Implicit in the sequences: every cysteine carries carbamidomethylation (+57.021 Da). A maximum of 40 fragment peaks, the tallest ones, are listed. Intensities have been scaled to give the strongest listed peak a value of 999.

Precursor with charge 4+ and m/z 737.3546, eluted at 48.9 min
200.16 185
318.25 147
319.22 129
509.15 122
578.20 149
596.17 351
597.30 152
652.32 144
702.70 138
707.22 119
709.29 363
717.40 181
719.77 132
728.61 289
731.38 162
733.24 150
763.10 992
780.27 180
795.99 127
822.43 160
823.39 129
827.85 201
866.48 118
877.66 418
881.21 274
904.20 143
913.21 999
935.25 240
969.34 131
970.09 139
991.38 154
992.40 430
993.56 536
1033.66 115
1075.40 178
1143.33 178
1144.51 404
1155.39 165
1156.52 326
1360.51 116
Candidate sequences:
* [Gln->pyro-Glu]-QSSSEGIHLEHHLSEVALQTALSCSSR, probability 90%
Elemental formula: C122H196N38O45S
Precursor error: -1.5 ppm
Explained intensity: 55%
Cleavages seen: 11 of 26
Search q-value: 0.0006
Taxon: Homo sapiens
Order not shown by the fragments: Q1-L13, C24-R27
Annotated peaks:
mz,ion
509.15,y4
596.17,y5
709.29,y6
780.27,y7
881.21,y8
719.77,b13++
763.10,b14++
827.85,b15++
877.66,b16++
913.21,b17++
969.34,b18++
1033.66,b19++
578.20,y5-H2O
991.38,y9-H2O
992.40,y9-NH3
1075.40,b20-NH3++ or b20-H2O++
597.30,y5 isotope

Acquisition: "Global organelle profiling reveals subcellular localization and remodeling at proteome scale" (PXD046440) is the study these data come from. The study covers Homo sapiens and Human coronavirus OC43. Sample conditions: strain: HEK293; material: cells. Enzyme used for proteolysis: trypsin. These are HCD spectra acquired on Orbitrap Fusion Lumos. Fragment tolerance: 0.5 m/z.